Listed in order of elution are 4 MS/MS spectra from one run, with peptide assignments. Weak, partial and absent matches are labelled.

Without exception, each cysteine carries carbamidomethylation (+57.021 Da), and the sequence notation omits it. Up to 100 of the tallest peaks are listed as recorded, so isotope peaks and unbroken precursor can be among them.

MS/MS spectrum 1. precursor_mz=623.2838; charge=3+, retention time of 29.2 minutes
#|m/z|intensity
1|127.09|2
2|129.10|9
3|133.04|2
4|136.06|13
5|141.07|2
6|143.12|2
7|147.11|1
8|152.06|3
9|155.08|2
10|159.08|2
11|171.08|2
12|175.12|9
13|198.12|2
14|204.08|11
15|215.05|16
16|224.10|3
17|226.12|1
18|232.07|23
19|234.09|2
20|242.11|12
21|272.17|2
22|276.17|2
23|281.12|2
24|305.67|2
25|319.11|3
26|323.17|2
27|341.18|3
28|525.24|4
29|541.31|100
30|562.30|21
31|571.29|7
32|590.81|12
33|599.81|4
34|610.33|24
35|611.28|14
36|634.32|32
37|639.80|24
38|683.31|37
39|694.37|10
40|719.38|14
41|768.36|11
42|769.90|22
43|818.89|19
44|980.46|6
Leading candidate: ACTGLSGPGSGSKS(ph)PPATR
Probability correct: 98%
Modified residues: phosphorylation on S14; Molecular formula: C72H123N24O30PS; Mass error: +0.0 ppm; Taxon: Homo sapiens
What each peak is: 127.09: internal GP-CO, 133.04: C(cam) immonium, 141.07: internal TG-H2O, 155.08: internal GP, 159.08: internal TG, 175.12: y1, 204.08: a2, 224.10: internal SGP-H2O, 232.07: b2, 242.11: internal SGP, 276.17: y2, 305.67: y6-H3PO4(2+), 319.11: internal CTG, 525.24: y10-H2O(2+), 541.31: y5, 562.30: y12-H3PO4(2+), 590.81: y13-H3PO4(2+), 610.33: y6-H3PO4, 611.28: y12(2+), 634.32: y14-H3PO4(2+), 639.80: y13(2+), 683.31: y14(2+), 719.38: y16-H3PO4(2+), 768.36: y16(2+), 769.90: y17-H3PO4(2+), 818.89: y17(2+), 980.46: y9

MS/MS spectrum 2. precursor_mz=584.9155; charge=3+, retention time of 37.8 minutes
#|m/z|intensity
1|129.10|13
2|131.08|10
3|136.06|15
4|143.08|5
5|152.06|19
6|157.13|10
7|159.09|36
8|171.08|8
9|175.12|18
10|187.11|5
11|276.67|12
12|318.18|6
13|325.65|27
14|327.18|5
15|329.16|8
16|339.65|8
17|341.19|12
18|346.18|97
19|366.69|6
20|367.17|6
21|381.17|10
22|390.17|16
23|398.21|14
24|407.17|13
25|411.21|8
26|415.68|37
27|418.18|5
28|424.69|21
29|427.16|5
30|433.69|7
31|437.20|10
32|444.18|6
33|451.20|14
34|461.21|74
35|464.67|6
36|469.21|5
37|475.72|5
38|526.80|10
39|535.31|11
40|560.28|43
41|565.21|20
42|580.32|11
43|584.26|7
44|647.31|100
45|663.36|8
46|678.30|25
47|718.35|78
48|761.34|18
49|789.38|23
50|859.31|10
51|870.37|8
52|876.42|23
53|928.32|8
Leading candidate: S(ph)RTAS(ph)LTSAASVDGNR
Probability correct: 65%
Also possible: SRT(ph)AS(ph)LTSAASVDGNR, 35%
Taxon: Homo sapiens
What each peak is (best match): 143.08: internal AA, 175.12: y1, 187.11: internal SV, 327.18: b3-H3PO4, 329.16: y3-NH3, 339.65: b6-H3PO4(2+), 346.18: y3, 390.17: b7-H3PO4(2+), 398.21: b4-H3PO4, 433.69: b8-H3PO4(2+), 444.18: y4-NH3, 461.21: y4, 469.21: b9-H3PO4(2+), 560.28: y5, 565.21: b5-H3PO4, 647.31: y6, 678.30: b6-H3PO4, 718.35: y7, 789.38: y8, 859.31: b7-H2O, 876.42: y9

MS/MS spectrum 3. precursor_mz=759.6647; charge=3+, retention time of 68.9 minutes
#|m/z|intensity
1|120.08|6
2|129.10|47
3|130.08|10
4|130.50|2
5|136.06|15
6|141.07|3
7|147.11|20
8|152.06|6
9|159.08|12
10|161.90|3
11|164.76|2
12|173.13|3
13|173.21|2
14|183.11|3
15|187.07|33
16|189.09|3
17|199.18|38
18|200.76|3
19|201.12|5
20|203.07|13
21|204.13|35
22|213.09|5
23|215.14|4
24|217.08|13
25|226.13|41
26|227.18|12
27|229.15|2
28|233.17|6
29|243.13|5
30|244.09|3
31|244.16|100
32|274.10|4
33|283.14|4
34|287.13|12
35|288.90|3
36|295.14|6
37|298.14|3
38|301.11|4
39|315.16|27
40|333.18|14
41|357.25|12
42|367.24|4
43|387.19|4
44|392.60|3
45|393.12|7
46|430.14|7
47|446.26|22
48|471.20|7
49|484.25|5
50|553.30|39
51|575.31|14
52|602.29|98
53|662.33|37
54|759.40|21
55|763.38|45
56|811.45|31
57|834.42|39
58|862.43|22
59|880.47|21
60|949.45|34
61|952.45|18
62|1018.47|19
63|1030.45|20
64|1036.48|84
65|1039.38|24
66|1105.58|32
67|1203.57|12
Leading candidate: IISENS(ph)MDSAISDATSELEGK
Probability correct: 50%
Also possible: IIS(ph)ENSMDSAISDATSELEGK, 30%; IISENSMDS(ph)AISDATSELEGK, 15%
Taxon: Homo sapiens
What each peak is (best match): 129.10: y1-H2O, 130.08: y1-NH3, 141.07: internal SA-H2O, 147.11: y1, 159.08: internal SA, 173.13: internal IS-CO, 183.11: internal IS-H2O, 187.07: internal DA, 189.09: internal TS, 199.18: a2, 201.12: internal IS, 203.07: internal DS, 204.13: y2, 215.14: internal EL-CO, 217.08: internal SE, 227.18: b2, 243.13: internal EL, 274.10: internal DSA, 315.16: y3-H2O, 333.18: y3, 446.26: y4, 575.31: y5, 602.29: y12-NH3(2+), 662.33: y6, 763.38: y7, 834.42: y8, 949.45: y9, 1018.47: y10-H2O, 1030.45: b10-H3PO4, 1036.48: y10, 1039.38: b9-H2O, 1203.57: y12-NH3

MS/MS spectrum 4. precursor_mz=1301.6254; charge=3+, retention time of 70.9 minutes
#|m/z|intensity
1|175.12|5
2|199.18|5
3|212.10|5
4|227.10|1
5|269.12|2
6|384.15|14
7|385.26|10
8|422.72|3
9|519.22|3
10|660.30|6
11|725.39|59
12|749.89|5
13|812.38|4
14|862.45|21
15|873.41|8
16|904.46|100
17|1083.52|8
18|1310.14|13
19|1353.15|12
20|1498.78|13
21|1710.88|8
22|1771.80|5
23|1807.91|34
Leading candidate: LLPNGDYLNVSPS(ph)DAVTTGTPPDFFSAALHPGGEPLR
Probability correct: 15%
Also possible: LLPNGDYLNVS(ph)PSDAVTTGTPPDFFSAALHPGGEPLR, 15%; LLPNGDYLNVSPSDAVTTGT(ph)PPDFFSAALHPGGEPLR, 10%; LLPNGDYLNVSPSDAVT(ph)TGTPPDFFSAALHPGGEPLR, 10%; none of these, 50%
What each peak is (best match): 175.12: y1, 199.18: a2, 212.10: internal PN, 269.12: internal PNG, 384.15: internal PNGD, 385.26: y3, 422.72: y8-H2O(2+), 660.30: internal PNGDYL, 725.39: y7, 749.89: y14(2+), 862.45: y8, 904.46: y17(2+), 1310.14: y26-H3PO4(2+), 1498.78: y14, 1710.88: y16, 1807.91: y17

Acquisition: Derived from Homo sapiens. Experimental condition: material: cancer cell line. Digestion: trypsin. Spectra from Q Exactive Plus.